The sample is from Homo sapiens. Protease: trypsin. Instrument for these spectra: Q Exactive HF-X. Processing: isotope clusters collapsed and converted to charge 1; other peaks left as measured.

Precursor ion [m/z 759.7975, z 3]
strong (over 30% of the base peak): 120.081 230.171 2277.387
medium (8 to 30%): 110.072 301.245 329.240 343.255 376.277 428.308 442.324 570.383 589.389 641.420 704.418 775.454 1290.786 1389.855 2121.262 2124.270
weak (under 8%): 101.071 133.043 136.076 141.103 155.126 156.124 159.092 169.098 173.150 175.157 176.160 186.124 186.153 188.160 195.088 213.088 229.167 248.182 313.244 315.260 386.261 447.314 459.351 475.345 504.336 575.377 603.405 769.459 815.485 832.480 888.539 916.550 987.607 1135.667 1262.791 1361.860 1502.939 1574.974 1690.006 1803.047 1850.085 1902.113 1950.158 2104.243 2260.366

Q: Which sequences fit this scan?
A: [TMT6plex]-VVFEQTK[TMT6plex]VIADNVK[TMT6plex] - 0.99

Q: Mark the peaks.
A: {"230.171": "whole tag", "120.081": "imm(F)", "2277.387": "precursor", "329.240": "b1", "376.277": "y1", "1290.786": "b7", "589.389": "y3", "301.245": "a1", "428.308": "b2", "704.418": "b4", "1389.855": "b8", "775.454": "y5", "101.071": "imm(Q)", "888.539": "y6", "1803.047": "b12", "1502.939": "b9", "1850.085": "y12", "575.377": "b3", "832.480": "b5", "475.345": "y2", "987.607": "y7", "1361.860": "a8", "1262.791": "a7", "1902.113": "b13"}

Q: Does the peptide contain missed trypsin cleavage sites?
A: It contains 1, located after K7.